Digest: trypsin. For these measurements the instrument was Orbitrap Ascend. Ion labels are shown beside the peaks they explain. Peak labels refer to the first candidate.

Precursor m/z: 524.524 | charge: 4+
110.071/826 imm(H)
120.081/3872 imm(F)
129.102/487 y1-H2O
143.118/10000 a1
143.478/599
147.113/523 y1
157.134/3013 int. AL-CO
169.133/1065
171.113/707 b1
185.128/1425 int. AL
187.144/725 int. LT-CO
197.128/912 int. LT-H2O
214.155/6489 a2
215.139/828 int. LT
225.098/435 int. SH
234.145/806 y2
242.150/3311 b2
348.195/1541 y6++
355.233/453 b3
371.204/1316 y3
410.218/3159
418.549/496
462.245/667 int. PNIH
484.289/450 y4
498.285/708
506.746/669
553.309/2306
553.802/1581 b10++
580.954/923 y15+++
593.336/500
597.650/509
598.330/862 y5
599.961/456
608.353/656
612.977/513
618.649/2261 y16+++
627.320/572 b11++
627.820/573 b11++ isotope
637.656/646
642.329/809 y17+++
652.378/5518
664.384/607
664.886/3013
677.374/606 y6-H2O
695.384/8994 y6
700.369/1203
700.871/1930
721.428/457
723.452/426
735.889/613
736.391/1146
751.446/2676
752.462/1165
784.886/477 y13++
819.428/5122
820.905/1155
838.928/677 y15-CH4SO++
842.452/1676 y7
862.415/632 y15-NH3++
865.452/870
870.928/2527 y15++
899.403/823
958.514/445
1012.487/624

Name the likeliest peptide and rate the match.
- [Carbamidomethyl]-LALTASHINQM[Oxidation]FPNIHSK (confidence 0.85)

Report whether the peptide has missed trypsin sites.
None present.

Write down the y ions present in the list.
y1, y2, y3, y4, y5, y6, y7, y13, y15, y16 and y17.

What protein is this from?
Condensin complex subunit dpy-26 (dpy-26, G5EGE9), residues 959 to 976.

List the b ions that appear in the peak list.
b1, b2, b3, b10 and b11.